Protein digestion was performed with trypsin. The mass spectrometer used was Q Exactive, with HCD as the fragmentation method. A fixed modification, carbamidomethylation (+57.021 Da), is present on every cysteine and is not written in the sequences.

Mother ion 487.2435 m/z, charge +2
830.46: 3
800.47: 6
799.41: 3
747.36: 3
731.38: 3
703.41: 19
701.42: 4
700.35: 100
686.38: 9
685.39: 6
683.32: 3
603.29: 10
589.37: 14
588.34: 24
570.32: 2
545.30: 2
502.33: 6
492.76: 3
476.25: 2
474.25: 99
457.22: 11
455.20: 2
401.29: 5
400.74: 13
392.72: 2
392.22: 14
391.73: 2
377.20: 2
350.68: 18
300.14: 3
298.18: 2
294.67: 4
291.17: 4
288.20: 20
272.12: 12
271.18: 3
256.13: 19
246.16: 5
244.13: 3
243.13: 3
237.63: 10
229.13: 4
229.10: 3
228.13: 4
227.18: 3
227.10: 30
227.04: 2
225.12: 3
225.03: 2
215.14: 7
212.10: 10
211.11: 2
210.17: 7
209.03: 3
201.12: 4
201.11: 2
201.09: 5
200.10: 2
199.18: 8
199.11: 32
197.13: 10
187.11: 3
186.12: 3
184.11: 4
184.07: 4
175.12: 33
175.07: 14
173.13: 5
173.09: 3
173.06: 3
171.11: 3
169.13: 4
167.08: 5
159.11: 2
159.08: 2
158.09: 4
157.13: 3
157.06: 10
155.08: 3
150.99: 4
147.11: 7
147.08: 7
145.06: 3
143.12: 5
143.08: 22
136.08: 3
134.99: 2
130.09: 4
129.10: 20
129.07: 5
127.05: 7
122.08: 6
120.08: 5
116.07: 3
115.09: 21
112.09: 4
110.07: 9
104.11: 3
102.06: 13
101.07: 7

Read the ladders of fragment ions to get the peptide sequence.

Precursor: m/z 487.2435; charge: 2+; neutral mass: 972.472 Da.

The y ladder begins at 19.018 (water plus a proton) and is read from the C-terminus:
y1 175.12: +156.10 = R
y2 246.16: +71.04 = A
y3 377.20: +131.04 = M
y4 474.25: +97.05 = P
y5 603.29: +129.04 = E
y6 700.35: +97.06 = P
y7 799.41: +99.06 = V
Remainder from the last y ion to MH+: 174.07 = tentatively S + S

So far the sequence reads [174.07 Da]VPEPMAR, with masses in place of the unread parts.

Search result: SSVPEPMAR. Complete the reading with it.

174.07 = SS (calculated 174.064)
Its calculated mass is 972.470 Da, and the precursor gives 972.472.

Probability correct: 0.99
Labelled peaks:
175.12 → y1
246.16 → y2
377.20 → y3
474.25 → y4
237.63 → y4²⁺
603.29 → y5
700.35 → y6
350.68 → y6²⁺
799.41 → y7
175.07 → b2
158.09 → y1-NH3
229.13 → y2-NH3
457.22 → y4-NH3
683.32 → y6-NH3
157.06 → b2-H2O
256.13 → b3-H2O
147.08 → a2
300.14 → int PMA
102.06 → imm. E
112.09 → imm. R-NH3
Probable second peptide in the scan: GDPNSTIIR [z=2] - b2 173.06, y2 288.20, y3 401.29, y4 502.33, y6 703.41, y7 800.47